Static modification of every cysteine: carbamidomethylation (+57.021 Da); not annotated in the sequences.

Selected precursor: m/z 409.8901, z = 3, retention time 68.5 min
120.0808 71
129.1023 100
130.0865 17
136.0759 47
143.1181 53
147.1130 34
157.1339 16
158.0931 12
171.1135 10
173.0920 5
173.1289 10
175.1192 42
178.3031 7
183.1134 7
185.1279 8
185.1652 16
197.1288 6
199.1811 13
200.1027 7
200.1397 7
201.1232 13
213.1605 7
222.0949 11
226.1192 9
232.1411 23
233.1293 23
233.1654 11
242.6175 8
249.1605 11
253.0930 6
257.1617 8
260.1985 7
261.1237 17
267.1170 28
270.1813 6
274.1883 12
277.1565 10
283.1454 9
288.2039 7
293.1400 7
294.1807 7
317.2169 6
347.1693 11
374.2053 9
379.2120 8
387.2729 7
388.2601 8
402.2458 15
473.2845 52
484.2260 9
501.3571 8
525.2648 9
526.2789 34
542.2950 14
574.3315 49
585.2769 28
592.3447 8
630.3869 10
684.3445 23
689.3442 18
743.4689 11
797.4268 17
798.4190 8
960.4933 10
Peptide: GIPYLVTHDGR - 99%
Formula: C55H86N16O16
Theoretical neutral mass: 1226.6408 Da
Precursor mass error: +6.3 ppm
Matched intensity: 28%
Cleavages seen: 9 of 10
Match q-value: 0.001
Precursor neutral mass: 1226.648 Da
Peaks accounted for: 175.1192 [y(1) +R]; 232.1411 [y(2) +G]; 347.1693 [y(3) +D]; 484.2260 [y(4) +H]; 242.6175 [y(4)(2+)]; 585.2769 [y(5) +T]; 293.1400 [y(5)(2+)]; 684.3445 [y(6) +V]; 797.4268 [y(7) +L]; 960.4933 [y(8) +Y]; 171.1135 [b(2) +GI]; 158.0931 [y(1)-NH3]; 143.1181 [a(2)]; 374.2053 [IPY internal]; 136.0759 [immonium Y]

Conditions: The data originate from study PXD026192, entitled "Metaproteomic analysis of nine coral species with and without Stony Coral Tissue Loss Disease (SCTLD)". Metaproteomic survey of the coral holobiont in nine reef-building coral species sampled as apparently healthy colonies or colonies with Stony Coral Tissue Loss Disease (SCTLD), to find molecular traits of disease progression shared across species. The runs here cover six species. Experimental condition: organism: Diploria labyrinthiformis; material: coral nubbin (tissue with skeleton). Proteolytic enzyme: trypsin. Mass spectrometer: Orbitrap Fusion Lumos.